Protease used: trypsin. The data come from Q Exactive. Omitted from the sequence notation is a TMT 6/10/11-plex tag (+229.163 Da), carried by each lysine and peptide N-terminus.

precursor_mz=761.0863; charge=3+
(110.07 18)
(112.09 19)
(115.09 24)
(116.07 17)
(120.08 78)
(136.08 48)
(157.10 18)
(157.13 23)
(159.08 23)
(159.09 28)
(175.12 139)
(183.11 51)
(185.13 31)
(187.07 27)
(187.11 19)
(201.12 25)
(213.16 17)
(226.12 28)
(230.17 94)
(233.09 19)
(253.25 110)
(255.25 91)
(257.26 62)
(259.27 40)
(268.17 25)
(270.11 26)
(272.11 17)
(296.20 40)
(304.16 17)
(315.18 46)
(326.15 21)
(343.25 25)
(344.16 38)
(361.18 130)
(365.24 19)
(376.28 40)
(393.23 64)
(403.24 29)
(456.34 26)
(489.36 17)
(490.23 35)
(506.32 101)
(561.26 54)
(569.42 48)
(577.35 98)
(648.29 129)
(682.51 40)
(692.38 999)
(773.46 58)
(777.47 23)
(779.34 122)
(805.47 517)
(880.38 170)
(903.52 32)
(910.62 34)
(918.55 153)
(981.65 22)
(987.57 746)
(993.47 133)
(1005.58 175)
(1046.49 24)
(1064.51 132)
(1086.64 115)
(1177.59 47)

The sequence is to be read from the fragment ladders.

Precursor neutral mass is 2280.237 Da (m/z 761.0863, charge state 3+).

We read the y series from the C-terminus, starting from water plus a proton (19.018):
y1 175.12: +156.10 = R
y2 304.16: +129.04 = E
y3 361.18: +57.02 = G
y4 490.23: +129.05 = E
y5 561.26: +71.03 = A
y6 648.29: +87.03 = S
y7 779.34: +131.05 = M
y8 880.38: +101.04 = T
y9 993.47: +113.09 = L/I
y10 1064.51: +71.04 = A
y11 1177.59: +113.08 = L/I
Difference between MH+ and the last y ion: 1103.65 = an open gap

We read the b series from the N-terminus, starting from a proton (1.007):
b1 393.23: +392.22 = Y with the terminal +229.16
b2 506.32: +113.09 = L/I
b3 577.35: +71.03 = A
b4 692.38: +115.03 = D
b5 805.47: +113.09 = L/I
b6 918.55: +113.08 = L/I
b7 1005.58: +87.03 = S

Across the two ladders, b 1005.58 to the complement of y 1177.59: 99.08 = V

Match: YLADILSVLALTMSAEGER, calculated mass 2280.224 Da. The ladders do not distinguish L from I.

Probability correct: 99%
Peak assignments: 692.38 b4, 987.57 b7-H2O, 805.47 b5, 1005.58 b7, 880.38 y8, 918.55 b6, 175.12 y1, 993.47 y9, 1064.51 y10, 361.18 y3, 648.29 y6, 779.34 y7, 1086.64 b8-H2O, 506.32 b2, 577.35 b3, 230.17 intact tag, 393.23 b1, 561.26 y5, 183.11 int(LS-H2O), 136.08 Y immonium, 1177.59 y11, 344.16 y3-NH3, 490.23 y4, 185.13 int(LA), 187.07 int(AD), 201.12 int(LS), 1046.49 y10-H2O, 777.47 a5, 157.13 int(LA-CO), 159.08 int(SA), 233.09 int(TM), 187.11 int(SV), 365.24 a1, 112.09 R-NH3 immonium, 213.16 int(VL), 304.16 y2